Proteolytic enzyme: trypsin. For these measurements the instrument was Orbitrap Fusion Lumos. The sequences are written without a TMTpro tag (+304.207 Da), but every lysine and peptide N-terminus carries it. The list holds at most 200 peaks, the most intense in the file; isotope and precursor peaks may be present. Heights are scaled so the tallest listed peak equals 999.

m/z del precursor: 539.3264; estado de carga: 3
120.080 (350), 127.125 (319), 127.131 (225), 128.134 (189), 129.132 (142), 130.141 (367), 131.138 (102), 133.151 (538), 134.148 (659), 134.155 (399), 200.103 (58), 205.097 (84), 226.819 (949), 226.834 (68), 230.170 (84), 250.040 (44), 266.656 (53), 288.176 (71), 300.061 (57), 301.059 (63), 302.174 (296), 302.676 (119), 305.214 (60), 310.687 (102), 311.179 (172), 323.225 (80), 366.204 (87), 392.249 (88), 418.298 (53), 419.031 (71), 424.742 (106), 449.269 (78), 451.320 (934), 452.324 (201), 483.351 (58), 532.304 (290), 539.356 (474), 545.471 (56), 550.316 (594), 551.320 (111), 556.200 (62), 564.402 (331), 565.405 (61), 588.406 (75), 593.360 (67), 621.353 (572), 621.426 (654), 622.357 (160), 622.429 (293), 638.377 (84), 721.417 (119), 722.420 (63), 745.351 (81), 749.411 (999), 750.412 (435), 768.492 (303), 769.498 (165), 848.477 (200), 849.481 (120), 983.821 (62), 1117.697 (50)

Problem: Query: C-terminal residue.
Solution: Lysine, written K.

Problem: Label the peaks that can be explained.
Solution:
| m/z | ion |
|---|---|
| 451.320 | y1 +K |
| 564.402 | y2 +L |
| 621.426 | y3 +G |
| 768.492 | y4 +F |
| 392.249 | b1 +S |
| 449.269 | b2 +G |
| 550.316 | b3 +T |
| 621.353 | b4 +A |
| 749.411 | b5 +Q |
| 848.477 | b6 +V |
| 532.304 | b3-H2O |
| 593.360 | a4 |
| 721.417 | a5 |
| 200.103 | internal AQ |
| 205.097 | internal FG |
| 120.080 | imm F |
| 305.214 | intact tag |
| 127.125 | reporter |
| 127.131 | reporter |
| 128.134 | reporter |
| 129.132 | reporter |
| 130.141 | reporter |
| 131.138 | reporter |
| 133.151 | reporter |
| 134.148 | reporter |
| 134.155 | reporter |
| 452.324 | y1 isotope |
| 551.320 | b3 isotope |
| 565.405 | y2 isotope |
| 622.357 | b4 isotope |
| 622.429 | y3 isotope |
| 722.420 | a5 isotope |
| 750.412 | b5 isotope |
| 769.498 | y4 isotope |
| 849.481 | b6 isotope |

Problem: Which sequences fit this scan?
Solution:
1. SGTAQVFGLK [99%]

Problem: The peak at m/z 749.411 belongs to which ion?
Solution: That peak, m/z 749.411, is b5: the first 5 residues (SGTAQ), charge 1+.